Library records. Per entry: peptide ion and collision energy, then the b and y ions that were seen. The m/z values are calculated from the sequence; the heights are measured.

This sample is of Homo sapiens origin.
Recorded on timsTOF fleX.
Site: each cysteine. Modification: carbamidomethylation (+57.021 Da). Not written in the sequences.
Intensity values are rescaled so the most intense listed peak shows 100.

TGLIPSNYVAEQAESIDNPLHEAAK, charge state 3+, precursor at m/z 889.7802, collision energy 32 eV
272.160(42) b3
385.245(38) b4
482.297(24) b5
683.372(24) b7
826.400(42) y15++
992.984(17) y18++
994.495(16) y9
1016.541(19) b10
1050.006(23) y19++
1142.048(100) y21++
1194.611(14) y11
1198.590(44) y22++

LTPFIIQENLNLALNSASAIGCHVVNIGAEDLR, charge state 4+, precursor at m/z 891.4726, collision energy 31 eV
572.344(81) b5
603.310(86) y5
660.331(37) y6
685.428(92) b6
720.357(66) y13++
776.899(36) y14++
813.487(25) b7
855.933(9) y16++
887.458(82) y8
934.968(76) y18++
942.529(64) b8
991.989(100) y19++
1048.531(97) y20++
1084.050(78) y21++

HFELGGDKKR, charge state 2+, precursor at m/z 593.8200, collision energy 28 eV
285.135(58) b2
303.214(23) y2
414.177(48) b3
431.309(64) y3
660.379(51) y6
773.463(35) y7
902.505(100) y8
1049.574(32) y9

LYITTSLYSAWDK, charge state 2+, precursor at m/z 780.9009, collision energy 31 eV
390.239(54) b3
592.334(53) b5
606.288(74) y5
679.366(100) b6
769.352(66) y6
955.513(79) b8
969.468(97) y8
1042.546(62) b9
1070.515(42) y9
1171.563(51) y10
1284.647(92) y11

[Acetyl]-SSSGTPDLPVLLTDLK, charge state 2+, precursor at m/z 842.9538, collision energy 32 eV
304.114(52) b3
361.135(65) b4
375.224(7) y3
462.183(69) b5
476.271(90) y4
589.356(69) y5
702.440(100) y6
787.347(39) b8
898.561(71) y8
983.468(36) b10
1011.645(8) y9
1209.636(36) b12
1223.725(56) y11
1324.772(17) y12
1381.794(33) y13

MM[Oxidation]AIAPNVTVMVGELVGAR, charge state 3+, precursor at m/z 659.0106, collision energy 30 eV
402.246(74) y4
515.330(67) y5
534.241(39) b5
566.313(88) y11++
631.294(23) b6
701.394(100) y7
745.337(33) b7
800.462(48) y8
931.503(37) y9
1044.522(31) b10
1131.619(22) y11

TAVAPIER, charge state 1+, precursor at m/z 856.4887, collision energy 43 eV
417.246(93) y3
514.298(82) y4
553.334(100) b6
585.336(82) y5
682.377(66) b7
755.441(61) y7

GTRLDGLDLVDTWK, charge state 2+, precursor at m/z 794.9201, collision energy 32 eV
315.178(97) b3
434.240(66) y3
543.289(72) b5
549.267(100) y4
648.335(61) y5
761.419(41) y6
828.421(58) b8
941.505(26) b9
1040.573(44) b10
1046.552(27) y9
1155.600(75) b11
1256.648(55) b12

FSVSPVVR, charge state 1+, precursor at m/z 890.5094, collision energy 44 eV
274.187(76) y2
518.261(69) b5
557.341(100) y5
617.329(99) b6
656.409(65) y6
743.441(62) y7

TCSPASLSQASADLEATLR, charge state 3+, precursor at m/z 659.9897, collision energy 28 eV
262.086(98) b2
349.118(41) b3
389.251(77) y3
444.743(50) y8++
460.288(87) y4
488.259(59) y9++
517.208(52) b5
523.777(100) y10++
587.807(52) y11++
589.330(42) y5
604.240(72) b6
631.323(82) y12++
687.865(60) y13++
702.414(60) y6
717.324(63) b7
804.356(45) b8
815.426(72) y16++
817.441(96) y7
858.942(43) y17++
888.479(81) y8
932.414(21) b9
975.511(78) y9
1003.451(40) b10
1046.548(57) y10
1161.521(47) b12
1174.606(38) y11
1261.638(44) y12
1276.547(7) b13
1374.722(41) y13

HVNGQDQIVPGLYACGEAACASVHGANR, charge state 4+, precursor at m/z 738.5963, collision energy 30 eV
326.146(29) b6++
390.175(26) b7++
417.220(15) y4
446.717(55) b8++
496.251(46) b9++
521.746(37) y10++
536.258(25) b5
554.279(24) y5
557.265(22) y11++
621.786(43) y12++
629.831(18) b12++
650.297(30) y13++
651.284(9) b6
653.348(24) y6
711.362(44) b13++
730.312(22) y14++
740.380(8) y7
765.830(38) y15++
779.343(61) b7
811.417(23) y8
847.362(30) y16++
892.427(16) b8
903.904(10) y17++
932.415(28) y18++
980.941(100) y19++
991.496(8) b9
1030.475(27) y20++
1087.017(20) y21++
1145.570(9) b11

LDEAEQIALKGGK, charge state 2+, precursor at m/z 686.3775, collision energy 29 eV
229.118(88) b2
261.156(98) y3
358.161(65) b3
389.251(98) y4
429.198(93) b4
502.335(48) y5
558.241(97) b5
573.372(78) y6
686.299(48) b6
686.456(56) y7
799.383(47) b7
814.515(64) y8
870.420(26) b8
943.557(40) y9
983.504(100) b9
1014.594(80) y10